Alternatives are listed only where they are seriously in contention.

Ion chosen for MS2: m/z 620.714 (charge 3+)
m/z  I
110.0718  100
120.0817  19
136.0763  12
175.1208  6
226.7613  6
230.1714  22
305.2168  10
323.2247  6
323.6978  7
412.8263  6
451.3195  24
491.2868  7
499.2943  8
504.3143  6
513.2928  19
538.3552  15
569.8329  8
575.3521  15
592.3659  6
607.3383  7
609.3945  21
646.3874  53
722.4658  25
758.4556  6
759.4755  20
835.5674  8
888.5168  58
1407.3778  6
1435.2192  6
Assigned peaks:
* 451.3195 = y1
* 538.3552 = y2
* 609.3945 = y3
* 835.5674 = y5
* 504.3143 = b3
* 575.3521 = b4
* 646.3874 = b5
* 759.4755 = b6
* 888.5168 = b7
* 513.2928 = b8++
* 569.8329 = b9++
* 592.3659 = y3-NH3
* 110.0718 = imm. H
* 305.2168 = intact tag
ID: (tmtpro)-AGAAALEHLLASK(tmtpro)
Confidence: confident, 99%
PTMs: a TMTpro tag on the N-terminus and a TMTpro tag on K13
Theoretical neutral mass: 1859.1126 Da
Share of listed intensity explained: 71%
Protein: Centrosomal protein of 131 kDa (Cep131, Q62036)
Organism: Mus musculus

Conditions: The analysed material came from Mus musculus. Conditions of this sample: material: medial prefrontal cortex. Enzymatic digestion was performed using trypsin. Recorded on Orbitrap Fusion Lumos.